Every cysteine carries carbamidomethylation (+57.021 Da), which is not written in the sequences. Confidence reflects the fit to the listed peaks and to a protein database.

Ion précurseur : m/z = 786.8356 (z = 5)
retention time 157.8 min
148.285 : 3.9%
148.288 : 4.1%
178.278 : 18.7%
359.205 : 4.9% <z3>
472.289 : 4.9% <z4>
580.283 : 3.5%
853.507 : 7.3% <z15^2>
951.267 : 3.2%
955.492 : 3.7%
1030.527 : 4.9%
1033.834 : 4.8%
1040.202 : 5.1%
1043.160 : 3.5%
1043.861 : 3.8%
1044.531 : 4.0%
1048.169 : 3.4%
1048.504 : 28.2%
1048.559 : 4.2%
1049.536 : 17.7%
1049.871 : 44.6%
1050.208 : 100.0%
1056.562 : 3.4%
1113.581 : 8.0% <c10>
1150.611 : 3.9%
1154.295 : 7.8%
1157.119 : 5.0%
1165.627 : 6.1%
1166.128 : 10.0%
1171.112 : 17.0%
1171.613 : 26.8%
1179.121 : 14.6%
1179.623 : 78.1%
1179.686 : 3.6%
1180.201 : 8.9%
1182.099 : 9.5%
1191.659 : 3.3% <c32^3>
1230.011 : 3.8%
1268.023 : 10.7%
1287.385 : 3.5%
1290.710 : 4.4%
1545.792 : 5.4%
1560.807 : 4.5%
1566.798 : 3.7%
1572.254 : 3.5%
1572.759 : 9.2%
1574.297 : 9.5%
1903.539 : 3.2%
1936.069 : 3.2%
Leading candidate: IDGVEQLNNILVIGM[+15.9949]TNRPDLIDEALLRPGRLEVK (0.60) or none of these (0.40)
Measured neutral mass: 3929.142 Da

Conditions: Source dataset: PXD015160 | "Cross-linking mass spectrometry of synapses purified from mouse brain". The material is from Mus musculus. Sample details: material: hippocampal synaptosomes; treatment: DSSO cross-linking. Protease: trypsin. Recorded with ETD fragmentation (instrument: LTQ Orbitrap).